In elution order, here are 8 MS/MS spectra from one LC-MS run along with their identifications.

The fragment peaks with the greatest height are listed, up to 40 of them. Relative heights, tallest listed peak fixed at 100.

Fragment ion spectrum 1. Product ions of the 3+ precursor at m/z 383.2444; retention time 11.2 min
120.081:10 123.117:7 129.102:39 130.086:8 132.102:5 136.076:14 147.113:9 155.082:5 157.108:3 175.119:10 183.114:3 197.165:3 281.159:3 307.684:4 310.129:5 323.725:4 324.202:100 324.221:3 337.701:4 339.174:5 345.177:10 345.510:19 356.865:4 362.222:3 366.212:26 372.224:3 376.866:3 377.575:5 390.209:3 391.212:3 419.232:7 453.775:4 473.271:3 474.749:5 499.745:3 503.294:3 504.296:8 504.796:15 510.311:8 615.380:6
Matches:
  KIYKAGQLVK | 90%
Calculated monoisotopic mass: 1146.7125 Da; Error: -1.0 ppm; Protein match: Structural maintenance of chromosomes flexible hinge domain-containing protein 1 (SMCHD1, A6NHR9)
Fragment assignments:
147.11,y1
615.38,y6
453.78,y8++
510.31,y9++
129.10,y1-H2O
130.09,y1-NH3
377.58,precursor-NH3+++
136.08,immonium Y

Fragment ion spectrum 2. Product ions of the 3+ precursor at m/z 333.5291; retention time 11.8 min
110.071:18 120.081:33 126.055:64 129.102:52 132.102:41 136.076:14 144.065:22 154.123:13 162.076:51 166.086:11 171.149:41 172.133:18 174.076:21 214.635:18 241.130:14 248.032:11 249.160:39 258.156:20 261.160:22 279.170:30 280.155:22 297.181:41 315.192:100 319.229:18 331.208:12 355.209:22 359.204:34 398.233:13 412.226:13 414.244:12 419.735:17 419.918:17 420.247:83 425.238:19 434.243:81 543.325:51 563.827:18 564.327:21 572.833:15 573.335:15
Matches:
  TRTPPRASL | 99%
Calculated monoisotopic mass: 997.5669 Da; Error: -1.4 ppm
Fragment assignments:
132.10,y1
543.33,y5
258.16,b2
359.20,b3
355.21,b6++
434.24,b8++
214.64,y4-H2O++
241.13,b2-NH3
425.24,b8-H2O++
331.21,a3

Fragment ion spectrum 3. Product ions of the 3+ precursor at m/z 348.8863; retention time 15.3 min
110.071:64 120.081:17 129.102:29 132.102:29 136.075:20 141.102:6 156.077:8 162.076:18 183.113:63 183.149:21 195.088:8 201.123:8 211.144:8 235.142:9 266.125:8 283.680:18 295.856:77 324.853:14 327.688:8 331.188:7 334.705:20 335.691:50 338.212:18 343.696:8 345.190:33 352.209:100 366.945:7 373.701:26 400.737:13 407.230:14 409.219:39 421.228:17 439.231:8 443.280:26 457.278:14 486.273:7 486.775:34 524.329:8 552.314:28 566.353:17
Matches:
  RPGVRHPLL | 95%
Calculated monoisotopic mass: 1043.6352 Da; Error: +1.8 ppm; Protein match: Melanoma-associated antigen D1 (MAGED1, Q9Y5V3)
Fragment assignments:
132.10,y1
566.35,b5
283.68,b5++
352.21,b6++
400.74,b7++
457.28,b8++
343.70,b6-NH3++
110.07,immonium H

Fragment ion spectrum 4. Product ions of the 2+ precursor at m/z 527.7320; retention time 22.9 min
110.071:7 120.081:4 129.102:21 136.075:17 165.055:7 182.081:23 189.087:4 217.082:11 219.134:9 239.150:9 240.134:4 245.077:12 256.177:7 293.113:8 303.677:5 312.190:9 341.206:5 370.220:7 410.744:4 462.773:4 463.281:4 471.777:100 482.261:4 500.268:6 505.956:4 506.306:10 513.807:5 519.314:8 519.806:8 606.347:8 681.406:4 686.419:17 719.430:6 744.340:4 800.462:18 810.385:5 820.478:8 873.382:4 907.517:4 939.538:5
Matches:
  DEEKIEEY | 90%
Calculated monoisotopic mass: 1053.4502 Da; Error: -0.7 ppm; Protein match: Transcription initiation factor IIE subunit beta (GTF2E2, P29084)
Fragment assignments:
182.08,y1
810.39,y6
245.08,b2
744.34,b6
873.38,b7
293.11,y2-H2O
217.08,a2
500.27,internal-EEKI
136.08,immonium Y

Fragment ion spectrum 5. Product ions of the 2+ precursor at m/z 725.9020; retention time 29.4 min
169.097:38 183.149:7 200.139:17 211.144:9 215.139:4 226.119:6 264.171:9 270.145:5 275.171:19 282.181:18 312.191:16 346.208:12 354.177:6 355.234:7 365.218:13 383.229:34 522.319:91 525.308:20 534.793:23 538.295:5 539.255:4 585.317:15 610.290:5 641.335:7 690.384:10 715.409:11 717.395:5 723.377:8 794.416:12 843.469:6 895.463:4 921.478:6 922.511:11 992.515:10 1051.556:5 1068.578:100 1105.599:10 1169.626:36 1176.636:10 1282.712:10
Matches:
  APITPQQGQALAKQ | 99%
Calculated monoisotopic mass: 1449.7940 Da; Error: -3.1 ppm; Protein match: Rho-related GTP-binding protein RhoG (RHOG, P84095)
Fragment assignments:
275.17,y2
346.21,y3
715.41,y7
843.47,y8
1068.58,y10
534.79,y10++
1169.63,y11
585.32,y11++
1282.71,y12
690.38,y13++
169.10,b2
282.18,b3
383.23,b4
921.48,b9
992.52,b10
1105.60,b11
1176.64,b12
1051.56,y10-NH3
264.17,b3-H2O
365.22,b4-H2O
355.23,a4
717.40,precursor-NH3++
183.15,internal-PI-CO
200.14,internal-AK
211.14,internal-PI
215.14,internal-IT
226.12,internal-PQ
312.19,internal-PIT
354.18,internal-PQQ
539.26,internal-PQQGQ
610.29,internal-PQQGQA

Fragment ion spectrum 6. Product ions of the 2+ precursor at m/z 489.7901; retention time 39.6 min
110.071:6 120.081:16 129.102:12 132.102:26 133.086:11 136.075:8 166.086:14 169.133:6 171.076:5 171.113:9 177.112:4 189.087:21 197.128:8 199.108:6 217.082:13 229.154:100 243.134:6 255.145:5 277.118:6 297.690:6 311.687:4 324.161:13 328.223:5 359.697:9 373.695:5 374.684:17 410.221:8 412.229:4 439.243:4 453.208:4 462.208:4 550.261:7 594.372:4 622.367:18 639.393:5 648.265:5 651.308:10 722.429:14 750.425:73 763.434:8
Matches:
  SPRAPLQPL | 99%
Calculated monoisotopic mass: 977.5658 Da; Error: -0.2 ppm; Protein match: Tubby-related protein 4 (TULP4, Q9NRJ4)
Fragment assignments:
132.10,y1
229.15,y2
412.23,b4
255.15,b5++
622.37,b6
311.69,b6++
750.43,b7
594.37,a6
722.43,a7

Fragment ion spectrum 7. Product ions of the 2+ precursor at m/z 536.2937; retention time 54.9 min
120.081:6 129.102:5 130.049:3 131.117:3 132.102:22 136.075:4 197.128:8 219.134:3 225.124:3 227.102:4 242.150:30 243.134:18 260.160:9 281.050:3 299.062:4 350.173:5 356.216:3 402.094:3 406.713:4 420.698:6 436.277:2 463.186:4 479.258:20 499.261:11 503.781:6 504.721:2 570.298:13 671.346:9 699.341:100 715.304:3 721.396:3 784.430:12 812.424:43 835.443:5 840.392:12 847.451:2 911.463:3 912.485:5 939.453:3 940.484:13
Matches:
  NRLDAELQL | 99%
Calculated monoisotopic mass: 1070.5720 Da; Error: +0.8 ppm; Protein match: Coiled-coil alpha-helical rod protein 1 (CCHCR1, Q8TD31)
Fragment assignments:
132.10,y1
260.16,y2
499.26,b4
570.30,b5
699.34,b6
350.17,b6++
812.42,b7
406.71,b7++
940.48,b8
242.15,y2-H2O
243.13,y2-NH3
356.22,y3-NH3
671.35,a6
784.43,a7
912.49,a8

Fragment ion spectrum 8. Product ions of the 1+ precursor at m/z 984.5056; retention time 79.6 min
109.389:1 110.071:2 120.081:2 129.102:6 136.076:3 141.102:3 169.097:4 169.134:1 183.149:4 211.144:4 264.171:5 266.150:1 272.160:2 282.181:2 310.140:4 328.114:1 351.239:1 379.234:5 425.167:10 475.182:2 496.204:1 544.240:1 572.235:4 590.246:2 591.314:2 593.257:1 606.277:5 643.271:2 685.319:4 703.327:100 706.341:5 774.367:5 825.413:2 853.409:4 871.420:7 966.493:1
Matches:
  LPAPPDDFL | 99%
Calculated monoisotopic mass: 983.4964 Da; Error: +2.0 ppm; Protein match: Amyloid beta A4 precursor protein-binding family B member 1-interacting protein (APBB1IP, Q7Z5R6)
Fragment assignments:
606.28,y5
703.33,y6
774.37,y7
871.42,y8
211.14,b2
282.18,b3
379.23,b4
591.31,b6
706.34,b7
853.41,b8
685.32,y6-H2O
183.15,a2
351.24,a4
825.41,a8
966.49,precursor-H2O
141.10,internal-PA-CO
169.10,internal-PA
266.15,internal-PAP
310.14,internal-PPD
328.11,internal-PDD
425.17,internal-PPDD
475.18,internal-PDDF
572.24,internal-PPDDF
593.26,internal-PAPPDD
120.08,immonium F

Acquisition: organism=Homo sapiens. The study tests how the acetonitrile concentration used to elute MHC class I ligands from C18 cartridges changes which ligands are recovered, including modified peptides and allele-specific ligands. Immunoprecipitated MHC eluates from one cell line lysate were split and eluted with 5%, 20%, 35%, 50% acetonitrile or a sequential mix. The data also support a new MHC class I ligand prediction algorithm. Sample details: strain: LP-1; material: cell line MHC class I immunopeptides; extract: 35% acetonitrile C18 elution. Digestion enzyme: none used. How were the spectra acquired? On Q Exactive, using HCD.